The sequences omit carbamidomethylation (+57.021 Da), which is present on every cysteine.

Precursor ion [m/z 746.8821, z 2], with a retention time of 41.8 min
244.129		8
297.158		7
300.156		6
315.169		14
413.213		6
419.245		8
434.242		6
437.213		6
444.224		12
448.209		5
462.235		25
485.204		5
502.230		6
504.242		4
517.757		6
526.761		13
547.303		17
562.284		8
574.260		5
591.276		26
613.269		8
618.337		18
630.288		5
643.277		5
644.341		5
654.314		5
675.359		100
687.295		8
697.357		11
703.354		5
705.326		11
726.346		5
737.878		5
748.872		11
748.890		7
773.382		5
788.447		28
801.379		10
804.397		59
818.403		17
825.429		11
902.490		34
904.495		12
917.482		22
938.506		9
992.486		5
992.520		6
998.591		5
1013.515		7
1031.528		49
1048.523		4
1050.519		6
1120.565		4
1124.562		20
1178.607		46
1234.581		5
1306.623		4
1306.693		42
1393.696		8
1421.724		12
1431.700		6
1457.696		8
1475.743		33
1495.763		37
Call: ADKFENLGAQMIR
Confidence in the match: secure, 99%
Mods: none
Calculated monoisotopic mass: 1491.7504 Da
Precursor error: -0.5 ppm
Bonds covered: 10 of 12
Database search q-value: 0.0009
Protein match: Chaperonin GroEL (groEL, B8H163)
Protein positions: 63-75
Taxon: Caulobacter vibrioides
Observed mass: 1491.750 Da
Cleavage: one end was not made by the enzyme
Order not shown by the fragments: M11-R13
What each peak is:
244.129		8 int. DK
297.158		7 b_3-H2O
300.156		6 ?
315.169		14 b_3
413.213		6 ?
419.245		8 y_3
434.242		6 a_4
437.213		6 ?
444.224		12 b_4-H2O
448.209		5 ?
462.235		25 b_4
485.204		5 ?
502.230		6 ?
504.242		4 int. FENL
517.757		6 ?
526.761		13 ?
547.303		17 y_4
562.284		8 ?
574.260		5 b_5-NH3
591.276		26 b_5
613.269		8 ?
618.337		18 y_5
630.288		5 ?
643.277		5 ?
644.341		5 ?
654.314		5 ?
675.359		100 y_6
687.295		8 ?
697.357		11 ?
703.354		5 ?
705.326		11 b_6
726.346		5 ?
737.878		5 precursor-H2O^2
748.872		11 ?
748.890		7 ?
773.382		5 ?
788.447		28 y_7
801.379		10 b_7-NH3
804.397		59 ?
818.403		17 b_7
825.429		11 ?
902.490		34 y_8
904.495		12 ?
917.482		22 ?
938.506		9 ?
992.486		5 ?
992.520		6 ?
998.591		5 ?
1013.515		7 y_9-H2O
1031.528		49 y_9
1048.523		4 ?
1050.519		6 ?
1120.565		4 ?
1124.562		20 ?
1178.607		46 y_10
1234.581		5 ?
1306.623		4 ?
1306.693		42 y_11
1393.696		8 ?
1421.724		12 y_12
1431.700		6 ?
1457.696		8 ?
1475.743		33 ?
1495.763		37 ?

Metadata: Source organism: Caulobacter vibrioides NA1000. Experimental condition: strain: NA1000; material: whole cells. Peptides were generated by digestion with trypsin. Spectra were acquired on timsTOF Pro.